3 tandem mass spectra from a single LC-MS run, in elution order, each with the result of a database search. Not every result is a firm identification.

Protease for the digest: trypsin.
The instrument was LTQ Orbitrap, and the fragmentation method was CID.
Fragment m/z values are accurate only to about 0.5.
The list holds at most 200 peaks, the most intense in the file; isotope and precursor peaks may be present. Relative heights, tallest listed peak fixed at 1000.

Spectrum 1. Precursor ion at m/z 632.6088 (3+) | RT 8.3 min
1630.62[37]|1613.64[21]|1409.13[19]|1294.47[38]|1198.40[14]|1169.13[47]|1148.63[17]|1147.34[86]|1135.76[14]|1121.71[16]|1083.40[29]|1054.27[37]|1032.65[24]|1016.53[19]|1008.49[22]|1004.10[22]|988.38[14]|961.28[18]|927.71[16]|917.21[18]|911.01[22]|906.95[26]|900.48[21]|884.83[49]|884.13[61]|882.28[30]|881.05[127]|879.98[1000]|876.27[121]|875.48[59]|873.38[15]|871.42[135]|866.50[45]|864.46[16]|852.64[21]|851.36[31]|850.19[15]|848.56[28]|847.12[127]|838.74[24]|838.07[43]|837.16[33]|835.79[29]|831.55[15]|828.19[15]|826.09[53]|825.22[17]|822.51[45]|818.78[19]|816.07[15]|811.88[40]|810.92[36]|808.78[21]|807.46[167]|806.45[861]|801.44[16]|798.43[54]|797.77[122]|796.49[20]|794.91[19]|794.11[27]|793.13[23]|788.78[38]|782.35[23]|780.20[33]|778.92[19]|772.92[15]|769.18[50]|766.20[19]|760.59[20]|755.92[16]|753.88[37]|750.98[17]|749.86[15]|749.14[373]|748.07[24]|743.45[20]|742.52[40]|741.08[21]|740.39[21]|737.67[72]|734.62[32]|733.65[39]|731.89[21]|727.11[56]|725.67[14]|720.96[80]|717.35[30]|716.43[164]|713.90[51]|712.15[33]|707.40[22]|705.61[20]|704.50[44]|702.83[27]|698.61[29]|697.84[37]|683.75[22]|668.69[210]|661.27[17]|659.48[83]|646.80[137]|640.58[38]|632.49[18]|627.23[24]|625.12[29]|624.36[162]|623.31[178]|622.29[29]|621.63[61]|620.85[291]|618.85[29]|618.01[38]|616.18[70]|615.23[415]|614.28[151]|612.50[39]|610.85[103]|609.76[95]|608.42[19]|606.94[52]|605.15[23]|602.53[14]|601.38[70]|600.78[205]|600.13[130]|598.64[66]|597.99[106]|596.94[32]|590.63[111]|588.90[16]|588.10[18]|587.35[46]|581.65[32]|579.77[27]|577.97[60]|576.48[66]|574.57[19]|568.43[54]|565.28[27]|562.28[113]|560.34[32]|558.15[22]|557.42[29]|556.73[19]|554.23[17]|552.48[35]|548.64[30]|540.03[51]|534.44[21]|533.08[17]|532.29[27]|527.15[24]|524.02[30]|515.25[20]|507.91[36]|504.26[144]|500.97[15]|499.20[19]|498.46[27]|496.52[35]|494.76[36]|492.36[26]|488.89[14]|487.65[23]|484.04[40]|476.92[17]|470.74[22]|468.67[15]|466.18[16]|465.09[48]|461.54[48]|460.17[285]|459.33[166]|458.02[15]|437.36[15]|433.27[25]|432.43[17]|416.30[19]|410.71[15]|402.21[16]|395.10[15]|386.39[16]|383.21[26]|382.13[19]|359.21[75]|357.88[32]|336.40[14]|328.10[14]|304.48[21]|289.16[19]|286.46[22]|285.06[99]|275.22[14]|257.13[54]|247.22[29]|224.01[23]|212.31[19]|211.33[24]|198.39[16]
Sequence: HFDAERGSNGGSTDC[Carbamidomethyl]TGK, probability 0.99
Formula: C74H114N26O31S | Monoisotopic mass: 1894.7864 Da | Bond coverage: 8 of 17 | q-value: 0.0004 | Stretches of unproven order: A4-E5, R6-G7, N9-D14, C15-T16, G17-K18
Matched peaks:
- 257.13: a2
- 285.06: b2
- 600.13: b5
- 716.43: b14++
- 749.14: y15++
- 797.77: y16-H2O++ or y16-NH3++
- 806.45: y16++
- 847.12: b16++
- 879.98: y17++
- 900.48: b8
- 1083.40: y11

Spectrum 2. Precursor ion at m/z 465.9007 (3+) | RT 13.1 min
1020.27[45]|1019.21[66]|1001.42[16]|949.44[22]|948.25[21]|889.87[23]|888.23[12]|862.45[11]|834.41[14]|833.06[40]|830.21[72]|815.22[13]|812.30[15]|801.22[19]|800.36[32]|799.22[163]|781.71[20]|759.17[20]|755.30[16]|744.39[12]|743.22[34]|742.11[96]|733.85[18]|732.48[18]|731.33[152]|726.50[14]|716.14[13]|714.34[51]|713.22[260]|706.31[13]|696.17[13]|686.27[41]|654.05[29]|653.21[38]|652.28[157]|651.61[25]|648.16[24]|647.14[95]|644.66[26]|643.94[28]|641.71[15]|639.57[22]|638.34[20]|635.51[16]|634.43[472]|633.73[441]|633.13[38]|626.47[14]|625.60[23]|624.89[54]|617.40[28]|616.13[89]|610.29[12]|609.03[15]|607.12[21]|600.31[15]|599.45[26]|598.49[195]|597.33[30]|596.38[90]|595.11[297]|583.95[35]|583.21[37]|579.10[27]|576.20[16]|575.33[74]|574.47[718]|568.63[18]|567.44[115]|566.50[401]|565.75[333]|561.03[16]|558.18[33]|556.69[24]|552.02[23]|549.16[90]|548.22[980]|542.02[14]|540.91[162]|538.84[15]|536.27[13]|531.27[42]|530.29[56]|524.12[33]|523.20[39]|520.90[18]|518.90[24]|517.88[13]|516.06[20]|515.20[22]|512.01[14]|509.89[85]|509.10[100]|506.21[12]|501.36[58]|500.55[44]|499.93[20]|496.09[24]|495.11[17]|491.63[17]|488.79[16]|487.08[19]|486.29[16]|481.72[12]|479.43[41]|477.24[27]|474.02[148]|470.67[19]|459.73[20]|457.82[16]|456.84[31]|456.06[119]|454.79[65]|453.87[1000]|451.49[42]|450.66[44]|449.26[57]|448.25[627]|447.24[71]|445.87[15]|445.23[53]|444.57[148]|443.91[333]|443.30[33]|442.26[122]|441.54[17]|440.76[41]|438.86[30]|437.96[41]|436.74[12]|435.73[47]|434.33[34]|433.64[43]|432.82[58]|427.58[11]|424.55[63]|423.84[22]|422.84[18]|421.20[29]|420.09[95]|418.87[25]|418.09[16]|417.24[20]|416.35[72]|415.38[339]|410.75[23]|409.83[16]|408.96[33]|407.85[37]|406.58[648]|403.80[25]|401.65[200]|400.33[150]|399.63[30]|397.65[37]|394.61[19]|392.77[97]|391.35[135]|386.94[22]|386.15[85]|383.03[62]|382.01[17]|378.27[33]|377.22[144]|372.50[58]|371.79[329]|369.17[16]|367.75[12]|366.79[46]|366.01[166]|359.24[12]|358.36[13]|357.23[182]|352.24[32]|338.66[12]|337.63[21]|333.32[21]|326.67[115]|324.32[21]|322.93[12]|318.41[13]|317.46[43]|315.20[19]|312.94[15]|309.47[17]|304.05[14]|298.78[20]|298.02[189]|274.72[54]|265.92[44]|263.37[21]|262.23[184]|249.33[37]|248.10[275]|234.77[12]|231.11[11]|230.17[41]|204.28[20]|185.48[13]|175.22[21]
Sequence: QGDMVLVGSNYGR, probability 0.60
Matched peaks:
- 175.22: y1
- 444.57: b9++
- 509.10: y4
- 548.22: y10++
- 596.38: y5
- 597.33: y5 iso1
- 634.43: y12++

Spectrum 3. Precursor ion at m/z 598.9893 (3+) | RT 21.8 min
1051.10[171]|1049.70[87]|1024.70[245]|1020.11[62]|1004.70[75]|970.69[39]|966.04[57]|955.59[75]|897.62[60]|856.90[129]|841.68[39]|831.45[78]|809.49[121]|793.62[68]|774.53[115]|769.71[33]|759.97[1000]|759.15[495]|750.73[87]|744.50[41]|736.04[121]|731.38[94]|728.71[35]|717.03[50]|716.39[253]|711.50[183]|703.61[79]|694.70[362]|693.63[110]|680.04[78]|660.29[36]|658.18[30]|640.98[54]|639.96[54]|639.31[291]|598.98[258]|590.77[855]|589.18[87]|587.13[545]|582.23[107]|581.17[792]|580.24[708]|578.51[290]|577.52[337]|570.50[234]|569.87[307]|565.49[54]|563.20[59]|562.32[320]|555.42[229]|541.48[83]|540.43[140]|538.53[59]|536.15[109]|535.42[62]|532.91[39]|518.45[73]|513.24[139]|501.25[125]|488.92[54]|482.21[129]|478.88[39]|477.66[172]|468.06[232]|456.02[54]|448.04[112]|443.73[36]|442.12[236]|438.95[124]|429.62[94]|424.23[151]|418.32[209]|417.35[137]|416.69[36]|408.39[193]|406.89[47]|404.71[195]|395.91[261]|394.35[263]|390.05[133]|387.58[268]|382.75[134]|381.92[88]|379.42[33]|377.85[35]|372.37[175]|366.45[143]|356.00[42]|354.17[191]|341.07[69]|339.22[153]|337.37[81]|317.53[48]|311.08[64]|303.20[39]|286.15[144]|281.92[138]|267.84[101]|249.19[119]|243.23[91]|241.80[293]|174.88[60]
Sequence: LYLQGGYGKAPGTVNEK, probability 0.90
Formula: C81H127N21O25 | Monoisotopic mass: 1793.9312 Da | Bond coverage: 5 of 16 | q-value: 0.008 | Stretches of unproven order: L3-Q4, G5-K9, P11-K17
Matched peaks:
- 249.19: a2
- 390.05: y3 or b3
- 408.39: y8++
- 639.31: y13++
- 744.50: y7
- 759.97: y15++
- 841.68: y16++